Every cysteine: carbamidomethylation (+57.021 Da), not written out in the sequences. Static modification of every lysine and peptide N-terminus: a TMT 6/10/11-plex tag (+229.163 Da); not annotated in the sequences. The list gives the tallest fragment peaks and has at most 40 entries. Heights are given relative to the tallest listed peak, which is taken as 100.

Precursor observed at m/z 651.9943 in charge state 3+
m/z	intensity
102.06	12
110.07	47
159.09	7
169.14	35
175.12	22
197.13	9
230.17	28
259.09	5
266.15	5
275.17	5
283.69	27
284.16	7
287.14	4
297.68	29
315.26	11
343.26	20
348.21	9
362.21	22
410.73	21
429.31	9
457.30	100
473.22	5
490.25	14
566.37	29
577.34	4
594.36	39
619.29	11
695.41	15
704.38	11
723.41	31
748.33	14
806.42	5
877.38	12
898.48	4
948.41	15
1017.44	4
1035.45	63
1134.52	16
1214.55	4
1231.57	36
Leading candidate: INHEPVSAEEEWER - high
PTMs: only the fixed ones
Chemical formula: C82[13C]4H129N22[15N]O29
Precursor error: +9.2 ppm
Share of listed intensity explained: 92%
Bond coverage: 12 of 13
Source protein: Dihydropteroate synthase (Dhaf_0151, B8FZD6)
Neutral mass: 1952.961 Da
Marked peaks: 102.06 [imm. E], 110.07 [imm. H], 159.09 [imm. W], 169.14 [internal-PV-CO], 175.12 [y1], 197.13 [internal-PV], 230.17 [intact tag], 259.09 [internal-EE], 266.15 [internal-PVS-H2O], 284.16 [internal-PVS], 287.14 [y2-NH3], 297.68 [b3^2+], 315.26 [a1], 343.26 [b1], 362.21 [b4^2+], 410.73 [b5^2+], 429.31 [a2], 457.30 [b2], 473.22 [y3-NH3], 490.25 [y3], 566.37 [a3], 577.34 [b3-NH3], 594.36 [b3], 619.29 [y4], 695.41 [a4], 723.41 [b4], 748.33 [y5], 877.38 [y6], 948.41 [y7], 1017.44 [y8-H2O], 1035.45 [y8], 1134.52 [y9], 1214.55 [y10-NH3], 1231.57 [y10]

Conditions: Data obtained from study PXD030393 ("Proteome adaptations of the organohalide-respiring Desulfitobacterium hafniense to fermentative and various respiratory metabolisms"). The sample under study is from Desulfitobacterium hafniense DCB-2. Sample details: strain: DCB-2; material: cells; extract: OFF-Gel peptide fraction; fraction: 02. Peptides were produced with trypsin as the protease. Fragment spectra were generated by HCD and measured on Orbitrap Fusion Lumos.